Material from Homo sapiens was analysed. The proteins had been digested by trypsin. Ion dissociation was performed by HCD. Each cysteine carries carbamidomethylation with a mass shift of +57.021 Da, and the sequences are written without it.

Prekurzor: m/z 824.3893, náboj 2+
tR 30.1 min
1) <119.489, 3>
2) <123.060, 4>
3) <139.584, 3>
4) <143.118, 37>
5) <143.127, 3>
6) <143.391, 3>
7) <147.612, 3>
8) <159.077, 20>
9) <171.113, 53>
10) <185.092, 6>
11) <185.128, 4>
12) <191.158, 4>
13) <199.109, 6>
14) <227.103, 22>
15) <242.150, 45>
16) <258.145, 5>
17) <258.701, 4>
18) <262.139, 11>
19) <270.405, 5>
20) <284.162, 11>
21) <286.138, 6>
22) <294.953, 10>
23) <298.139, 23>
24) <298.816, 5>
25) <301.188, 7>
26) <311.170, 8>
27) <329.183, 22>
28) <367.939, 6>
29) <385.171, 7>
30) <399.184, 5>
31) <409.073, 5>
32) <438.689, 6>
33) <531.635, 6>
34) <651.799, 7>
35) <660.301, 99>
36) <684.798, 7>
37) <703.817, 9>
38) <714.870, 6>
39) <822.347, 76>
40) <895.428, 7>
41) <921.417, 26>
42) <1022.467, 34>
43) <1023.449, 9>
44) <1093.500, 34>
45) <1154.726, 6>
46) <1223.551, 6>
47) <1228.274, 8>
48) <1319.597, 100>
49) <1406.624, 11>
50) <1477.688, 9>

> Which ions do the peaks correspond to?
y2: 262.139
y7: 822.347
y8: 921.417
y9: 1022.467
y10: 1093.500
y12: 1319.597
y12 2+: 660.301
y13: 1406.624
y13 2+: 703.817
b2: 171.113
b3: 242.150
b4: 329.183
b4-H2O: 311.170
a2: 143.118
a4: 301.188
internal AS: 159.077
internal SP: 185.092
internal PE-CO: 199.109
internal PE: 227.103
internal VAS: 258.145
internal PEA: 298.139
internal ASPE: 385.171
internal PEAT: 399.184

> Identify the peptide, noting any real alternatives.
AVASPEATVSQTDEN[Deamidated]K (95%)

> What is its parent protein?
WASH complex subunit 2A (WASHC2A, Q641Q2), residues 495 to 510; number of other genes with the same peptide: 1.

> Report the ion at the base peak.
The ion observed at m/z 1319.597 is y12. It represents the last 12 residues (PEATVSQTDENK), charge 1+.

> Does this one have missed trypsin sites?
No.